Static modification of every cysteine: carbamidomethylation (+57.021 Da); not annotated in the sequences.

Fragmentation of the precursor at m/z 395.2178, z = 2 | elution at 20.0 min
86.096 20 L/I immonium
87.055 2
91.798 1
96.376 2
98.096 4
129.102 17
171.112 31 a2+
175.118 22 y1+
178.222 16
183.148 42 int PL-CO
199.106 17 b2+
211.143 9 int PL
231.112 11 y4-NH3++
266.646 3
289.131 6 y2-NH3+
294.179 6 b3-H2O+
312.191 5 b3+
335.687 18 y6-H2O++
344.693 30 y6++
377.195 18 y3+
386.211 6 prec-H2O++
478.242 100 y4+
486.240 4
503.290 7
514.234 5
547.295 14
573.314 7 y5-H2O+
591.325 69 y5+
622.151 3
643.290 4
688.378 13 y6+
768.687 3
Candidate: TPLTAMR (very high)
Modifications: none; Precursor error: -0.5 ppm; Bonds covered: 5 of 6; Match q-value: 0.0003; Measured neutral mass: 788.421 Da; Order not fixed by the main ion series: A5-M6

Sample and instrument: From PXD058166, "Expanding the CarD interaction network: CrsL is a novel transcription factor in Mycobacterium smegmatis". Organism of origin: Mycolicibacterium smegmatis. Proteins were cut into peptides with trypsin. Precursors were fragmented using HCD; instrument: Orbitrap Fusion Lumos.